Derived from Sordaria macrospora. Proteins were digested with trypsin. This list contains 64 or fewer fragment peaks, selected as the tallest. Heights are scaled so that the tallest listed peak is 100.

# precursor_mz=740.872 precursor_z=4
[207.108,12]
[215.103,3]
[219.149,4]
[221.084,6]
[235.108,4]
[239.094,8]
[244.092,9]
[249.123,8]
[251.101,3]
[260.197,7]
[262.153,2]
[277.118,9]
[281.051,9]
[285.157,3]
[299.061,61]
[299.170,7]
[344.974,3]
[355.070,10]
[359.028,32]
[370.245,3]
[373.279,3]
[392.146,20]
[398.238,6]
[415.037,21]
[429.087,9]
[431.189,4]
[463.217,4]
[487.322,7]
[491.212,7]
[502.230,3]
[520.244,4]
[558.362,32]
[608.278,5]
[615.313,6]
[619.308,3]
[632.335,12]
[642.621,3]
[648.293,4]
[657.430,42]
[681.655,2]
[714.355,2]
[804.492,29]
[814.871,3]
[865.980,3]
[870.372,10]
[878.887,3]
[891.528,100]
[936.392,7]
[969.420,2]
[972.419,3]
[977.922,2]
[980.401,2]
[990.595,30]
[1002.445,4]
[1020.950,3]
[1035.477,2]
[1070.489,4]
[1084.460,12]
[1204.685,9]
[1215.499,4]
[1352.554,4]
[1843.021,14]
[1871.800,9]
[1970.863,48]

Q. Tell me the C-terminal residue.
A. Lysine, i.e. K.

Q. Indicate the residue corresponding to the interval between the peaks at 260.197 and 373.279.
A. Gap: 113.082 | Match: leucine or isoleucine (L/I) | Residue mass: 113.084

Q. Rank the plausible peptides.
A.
#1 NELNHFDVDMHKFEDVVSFVANIIK (99%)

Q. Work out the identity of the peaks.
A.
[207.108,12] unknown
[215.103,3] internal-DV
[219.149,4] unknown
[221.084,6] unknown
[235.108,4] internal-SF
[239.094,8] unknown
[244.092,9] b2+
[249.123,8] internal-FE-CO
[251.101,3] unknown
[260.197,7] y2+
[262.153,2] unknown
[277.118,9] internal-FE
[281.051,9] unknown
[285.157,3] internal-VAN
[299.061,61] unknown
[299.170,7] internal-ANI
[344.974,3] unknown
[355.070,10] unknown
[359.028,32] unknown
[370.245,3] unknown
[373.279,3] y3+
[392.146,20] internal-FED
[398.238,6] internal-VANI
[415.037,21] unknown
[429.087,9] unknown
[431.189,4] unknown
[463.217,4] unknown
[487.322,7] y4+
[491.212,7] internal-FEDV
[502.230,3] unknown
[520.244,4] unknown
[558.362,32] y5+
[608.278,5] b5+
[615.313,6] unknown
[619.308,3] unknown
[632.335,12] unknown
[642.621,3] unknown
[648.293,4] unknown
[657.430,42] y6+
[681.655,2] unknown
[714.355,2] unknown
[804.492,29] y7+
[814.871,3] unknown
[865.980,3] unknown
[870.372,10] b7+
[878.887,3] b14++
[891.528,100] y8+
[936.392,7] b15++
[969.420,2] unknown
[972.419,3] unknown
[977.922,2] unknown
[980.401,2] unknown
[990.595,30] y9+
[1002.445,4] unknown
[1020.950,3] unknown
[1035.477,2] b17++
[1070.489,4] b18-NH3++
[1084.460,12] b9+
[1204.685,9] y11+
[1215.499,4] b10+
[1352.554,4] b11+
[1843.021,14] unknown
[1871.800,9] b15+
[1970.863,48] b16+

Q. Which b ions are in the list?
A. b2, b5, b7, b9, b10, b11, b14, b15, b16 and b17.

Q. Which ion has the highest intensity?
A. m/z 891.528, ion y8+, the last 8 residues (SFVANIIK), charge 1+.

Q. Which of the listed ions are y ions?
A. y2, y3, y4, y5, y6, y7, y8, y9 and y11.